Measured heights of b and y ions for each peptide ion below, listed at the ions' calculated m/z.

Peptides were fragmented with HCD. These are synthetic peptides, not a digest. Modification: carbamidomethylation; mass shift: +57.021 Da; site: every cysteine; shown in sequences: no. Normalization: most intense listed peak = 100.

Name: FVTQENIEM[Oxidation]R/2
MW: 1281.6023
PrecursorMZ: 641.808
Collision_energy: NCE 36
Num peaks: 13
175.1190 42 y1
247.1441 100 b2
322.1544 39 y2
348.1918 16 b3
451.1969 53 y3
468.2162 8 y7²⁺
564.2810 27 y4
605.2930 2 b5
678.3239 56 y5
807.3665 91 y6
935.4251 32 y7
1036.4728 68 y8
1135.5413 3 y9

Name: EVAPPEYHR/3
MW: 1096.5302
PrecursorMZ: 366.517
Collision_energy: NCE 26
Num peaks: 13
175.1190 6 y1
229.1183 2 b2
238.1242 2 y3²⁺
302.6455 1 y4²⁺
312.1779 2 y2
351.1719 47 y5²⁺
397.2082 1 b4
399.6983 100 y6²⁺
435.2169 8 y7²⁺
475.2412 8 y3
604.2838 8 y4
701.3365 59 y5
798.3893 2 y6

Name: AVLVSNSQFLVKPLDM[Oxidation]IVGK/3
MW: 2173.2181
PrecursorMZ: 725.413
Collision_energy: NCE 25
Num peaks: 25
147.1128 1 y1
171.1128 36 b2
204.1343 3 y2
284.1969 47 b3
303.2027 1 y3
383.2653 12 b4
444.7466 1 y8²⁺
470.2973 3 b5
508.7941 3 y9²⁺
558.3283 1 y10²⁺
563.3221 3 y5
614.8703 1 y11²⁺
678.3491 1 y6
688.4045 2 y12²⁺
752.4338 3 y13²⁺
795.9498 7 y14²⁺
852.9713 16 y15²⁺
888.4859 12 y8
896.4873 100 y16²⁺
946.0215 51 y17²⁺
1002.5635 41 y18²⁺
1016.5809 3 y9
1115.6493 1 y10
1158.6517 1 b11
1228.7334 1 y11

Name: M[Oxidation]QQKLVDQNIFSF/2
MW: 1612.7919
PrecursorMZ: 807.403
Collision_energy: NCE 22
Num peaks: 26
166.0863 4 y1
253.1183 19 y2
276.1013 5 b2
400.1867 39 y3
404.1598 5 b3
494.2500 3 b8²⁺
513.2708 4 y4
532.2548 3 b4
551.2715 68 b9²⁺
607.8135 100 b10²⁺
627.3137 7 y5
645.3389 7 b5
681.3477 49 b11²⁺
724.8638 30 b12²⁺
744.4073 28 b6
755.3723 4 y6
859.4342 9 b7
870.3992 8 y7
969.4677 3 y8
987.4928 10 b8
1082.5516 1 y9
1101.5358 11 b9
1210.6466 2 y10
1214.6198 38 b10
1338.7052 2 y11
1361.6882 5 b11

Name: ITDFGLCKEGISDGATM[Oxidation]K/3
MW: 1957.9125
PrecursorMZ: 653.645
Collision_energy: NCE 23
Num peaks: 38
147.1128 1 y1
215.1390 30 b2
294.1482 2 y2
319.6443 1 y6²⁺
330.1660 12 b3
363.1603 7 y7²⁺
395.1959 2 y3
419.7024 3 y8²⁺
448.2131 2 y9²⁺
466.2330 1 y4
468.2364 1 b8²⁺
477.2344 4 b4
523.2545 11 y5
532.7577 4 b9²⁺
534.2559 4 b5
561.2684 8 b10²⁺
576.7819 4 y11²⁺
617.8105 9 b11²⁺
638.2814 10 y6
647.3399 9 b6
656.7972 18 y12²⁺
661.3265 7 b12²⁺
713.3392 8 y13²⁺
718.8400 5 b13²⁺
725.3134 36 y7
741.8500 43 y14²⁺
747.3506 1 b14²⁺
782.8692 1 b15²⁺
807.3705 2 b7
815.3842 27 y15²⁺
838.3975 3 y8
872.8976 100 y16²⁺
895.4189 7 y9
923.4215 48 y17²⁺
1024.4615 2 y10
1064.5081 1 b9
1121.5295 8 b10
1234.6136 3 b11

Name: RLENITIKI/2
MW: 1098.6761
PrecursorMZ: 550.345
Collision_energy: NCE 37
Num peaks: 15
132.1019 4 y1
257.1426 1 b4²⁺
260.1969 49 y2
270.1924 2 b2
313.6847 1 b5²⁺
364.2085 14 b6²⁺
373.2809 3 y3
399.2350 11 b3
474.3286 1 y4
484.7980 1 b8²⁺
513.2780 57 b4
626.3621 42 b5
727.4097 100 b6
840.4938 56 b7
968.5887 7 b8

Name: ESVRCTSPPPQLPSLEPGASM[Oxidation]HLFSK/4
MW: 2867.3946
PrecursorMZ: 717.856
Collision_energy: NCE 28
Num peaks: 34
147.1128 15 y1
217.0819 4 b2
234.1448 9 y2
381.2133 13 y3
410.6845 5 b7²⁺
433.2155 4 y7²⁺
459.2109 15 b8²⁺
506.2537 16 y14³⁺
507.7373 16 b9²⁺
545.7711 50 y10²⁺
620.2930 17 b11²⁺
651.3364 10 y18³⁺
666.8345 6 y12²⁺
676.8350 14 b12²⁺
683.6873 16 y19³⁺
710.3505 16 y13²⁺
712.6980 13 y20³⁺
733.3298 4 b6
758.8768 56 y14²⁺
778.3916 5 y6
792.3755 16 b22³⁺
815.4189 13 y15²⁺
820.3618 100 b7
865.4236 13 y7
879.4482 8 y16²⁺
927.9745 19 y17²⁺
936.4608 5 y8
976.5009 24 y18²⁺
993.4822 11 y9
1090.5350 57 y10
1219.5776 8 y11
1239.5786 10 b11
1352.6627 8 b12
1516.7465 9 y14

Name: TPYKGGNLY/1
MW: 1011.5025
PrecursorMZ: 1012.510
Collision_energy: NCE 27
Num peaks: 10
199.1077 10 b2
362.1711 20 b3
490.2660 50 b4
547.2875 20 b5
604.3090 13 b6
651.3461 63 y6
718.3519 38 b7
814.4094 44 y7
831.4359 100 b8
911.4622 24 y8

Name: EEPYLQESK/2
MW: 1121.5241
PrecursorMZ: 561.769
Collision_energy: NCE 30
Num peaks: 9
147.1128 13 y1
234.1448 10 y2
259.0925 16 b2
363.1874 5 y3
432.7267 100 y7²⁺
491.2460 14 y4
604.3301 26 y5
767.3934 17 y6
864.4462 43 y7

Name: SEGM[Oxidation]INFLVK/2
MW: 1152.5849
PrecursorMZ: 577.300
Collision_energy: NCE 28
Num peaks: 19
147.1128 23 y1
217.0819 54 b2
246.1812 15 y2
274.1034 16 b3
359.2653 9 y3
421.1388 14 b4
440.7517 5 y7²⁺
469.2624 12 y8²⁺
506.3337 9 y4
533.7837 2 y9²⁺
534.2228 3 b5
620.3766 35 y5
648.2657 1 b6
733.4607 45 y6
795.3342 3 b7
880.4961 12 y7
908.4182 2 b8
937.5176 100 y8
1007.4866 2 b9

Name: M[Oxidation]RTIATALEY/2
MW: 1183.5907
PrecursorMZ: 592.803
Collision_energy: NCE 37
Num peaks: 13
182.0812 58 y1
304.1438 2 b2
311.1237 3 y2
345.6838 7 b6²⁺
381.2024 2 b7²⁺
405.1915 2 b3
518.2755 9 b4
519.2849 1 y9²⁺
589.3126 15 b5
690.3604 28 b6
761.3975 100 b7
874.4815 25 b8
1003.5241 6 b9

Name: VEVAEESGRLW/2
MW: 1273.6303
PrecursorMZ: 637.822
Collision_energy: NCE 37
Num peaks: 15
205.0972 5 y1
229.1183 100 b2
318.1812 4 y2
328.1867 13 b3
399.2238 2 b4
474.2823 2 y3
531.3038 11 y4
618.3358 35 y5
747.3784 38 y6
876.4210 42 y7
947.4581 77 y8
957.4636 4 b9
1046.5265 42 y9
1070.5476 1 b10
1175.5691 8 y10

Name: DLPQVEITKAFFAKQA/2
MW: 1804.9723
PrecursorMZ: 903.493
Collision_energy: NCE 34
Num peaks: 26
218.1135 35 y2
229.1183 22 b2
326.1711 9 b3
346.2085 38 y3
417.2456 17 y4
454.2296 100 b4
553.2980 19 b5
564.3140 17 y5
627.3481 2 y11²⁺
676.8823 2 y12²⁺
682.3406 17 b6
711.3824 14 y6
740.9116 5 y13²⁺
782.4196 13 y7
789.4379 76 y14²⁺
795.4247 10 b7
858.9696 4 b15²⁺
896.4724 4 b8
910.5145 12 y8
1011.5622 24 y9
1095.6045 8 b10
1124.6462 17 y10
1242.6729 4 b11
1253.6888 31 y11
1352.7573 15 y12
1389.7413 2 b12